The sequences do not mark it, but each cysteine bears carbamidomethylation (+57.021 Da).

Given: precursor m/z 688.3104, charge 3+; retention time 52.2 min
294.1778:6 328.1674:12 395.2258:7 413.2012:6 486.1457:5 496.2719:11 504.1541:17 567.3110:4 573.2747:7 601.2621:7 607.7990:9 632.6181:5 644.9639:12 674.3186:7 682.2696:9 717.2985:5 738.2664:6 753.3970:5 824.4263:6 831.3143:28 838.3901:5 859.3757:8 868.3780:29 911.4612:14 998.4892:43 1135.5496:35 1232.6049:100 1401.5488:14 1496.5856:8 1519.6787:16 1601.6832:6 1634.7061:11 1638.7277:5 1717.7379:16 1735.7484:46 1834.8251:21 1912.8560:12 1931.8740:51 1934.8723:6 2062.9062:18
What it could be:
1. MPVTDGDDPHSSAWATTFK, probability 0.99
Precursor error: -0.4 ppm
Share of listed intensity explained: 82%
Cleavages seen: 17 of 18
Measured neutral mass: 2061.909 Da
Ions assigned:
ion	m/z
y2	294.1778
y3	395.2258
y4	496.2719
y5	567.3110
y6	753.3970
y7	824.4263
y8	911.4612
y9	998.4892
y10	1135.5496
y11	1232.6049
y12^2	674.3186
y14	1519.6787
y15	1634.7061
y16	1735.7484
y16^2	868.3780
y17	1834.8251
y18	1931.8740
b3	328.1674
b6	601.2621
b8	831.3143
b14	1496.5856
y11-H2O^2	607.7990
y16-H2O	1717.7379
y16-H2O^2	859.3757
parent	2062.9062
int PVTD	413.2012

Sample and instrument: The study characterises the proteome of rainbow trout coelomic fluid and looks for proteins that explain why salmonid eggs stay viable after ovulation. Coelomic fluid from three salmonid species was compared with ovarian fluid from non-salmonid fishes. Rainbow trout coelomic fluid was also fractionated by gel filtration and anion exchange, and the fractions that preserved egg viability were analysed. Proteins were digested with trypsin. The instrument in this experiment was timsTOF Pro.